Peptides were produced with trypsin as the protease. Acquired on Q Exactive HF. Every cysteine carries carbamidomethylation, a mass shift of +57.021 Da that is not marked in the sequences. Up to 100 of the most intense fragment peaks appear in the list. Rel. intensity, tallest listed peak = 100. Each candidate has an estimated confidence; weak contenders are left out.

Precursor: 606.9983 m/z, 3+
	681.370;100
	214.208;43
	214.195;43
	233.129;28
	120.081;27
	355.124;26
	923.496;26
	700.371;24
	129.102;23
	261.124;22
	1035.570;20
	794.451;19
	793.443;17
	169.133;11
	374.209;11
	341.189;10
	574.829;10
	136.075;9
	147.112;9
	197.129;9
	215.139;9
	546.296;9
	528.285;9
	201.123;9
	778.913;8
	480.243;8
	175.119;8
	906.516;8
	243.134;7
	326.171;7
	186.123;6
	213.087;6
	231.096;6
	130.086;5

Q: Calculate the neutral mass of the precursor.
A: By the relation M = (m/z − 1.00728) × 3, M is 1817.973 Da.

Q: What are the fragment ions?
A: 120.081 -> immonium F, 136.075 -> immonium Y, 175.119 -> y1, 197.129 -> b2-CH4SO, 215.139 -> int EI-CO, 233.129 -> a2, 243.134 -> int EI, 261.124 -> b2, 326.171 -> int PVE, 341.189 -> y5 2+, 374.209 -> b3, 480.243 -> int PGPVE, 528.285 -> b5-H2O, 546.296 -> b5, 681.370 -> y5, 700.371 -> b7, 794.451 -> y6, 923.496 -> y7

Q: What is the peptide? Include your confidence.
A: M[+15.9949]ILATPGPVEIPYFVR
Reliability: secure

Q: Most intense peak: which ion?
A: What appears at m/z 681.370 is y5, namely the last 5 residues (PYFVR), charge 1+.

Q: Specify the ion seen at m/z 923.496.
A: m/z 923.496 represents y7, namely the last 7 residues (EIPYFVR), charge 1+.

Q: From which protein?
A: Aminotransferase (NAMH_1684, B9L6S6, Nautilia profundicola), residues 1 to 16.